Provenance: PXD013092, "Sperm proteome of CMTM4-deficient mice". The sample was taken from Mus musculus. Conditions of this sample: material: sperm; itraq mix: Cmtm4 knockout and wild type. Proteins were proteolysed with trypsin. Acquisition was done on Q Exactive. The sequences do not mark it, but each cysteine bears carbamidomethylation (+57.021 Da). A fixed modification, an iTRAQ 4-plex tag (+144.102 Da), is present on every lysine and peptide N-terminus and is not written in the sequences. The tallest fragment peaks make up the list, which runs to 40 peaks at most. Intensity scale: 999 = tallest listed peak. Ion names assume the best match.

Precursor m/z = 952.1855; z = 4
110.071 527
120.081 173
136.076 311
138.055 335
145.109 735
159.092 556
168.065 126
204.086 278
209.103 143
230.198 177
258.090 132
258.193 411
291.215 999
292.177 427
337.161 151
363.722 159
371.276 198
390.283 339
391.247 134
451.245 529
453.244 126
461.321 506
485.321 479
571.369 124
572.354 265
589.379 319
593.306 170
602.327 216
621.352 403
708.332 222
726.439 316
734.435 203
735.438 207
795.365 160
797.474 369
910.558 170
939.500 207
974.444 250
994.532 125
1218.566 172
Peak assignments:
291.215: y1 +K
390.283: y2 +V
461.321: y3 +A
589.379: y4 +Q
726.439: y5 +H
363.722: y5++
797.474: y6 +A
910.558: y7 +I
258.193: b1 +L
371.276: b2 +I
485.321: b3 +N
571.369: y4-H2O
572.354: y4-NH3
230.198: a1
209.103: internal-AH
337.161: internal-AHQ
110.071: immonium H
136.076: immonium Y
159.092: immonium W
145.109: whole tag
Match: LINPDGSESGCGGWGHMMGDEGSAYWIAHQAVK (0.90)
Modified residues: only the fixed ones
Monoisotopic mass: 3804.7327 Da
Share of listed intensity explained: 61%
Cleavages seen: 10 of 32
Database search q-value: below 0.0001
Protein's organism: Mus musculus
Observed mass: 3804.713 Da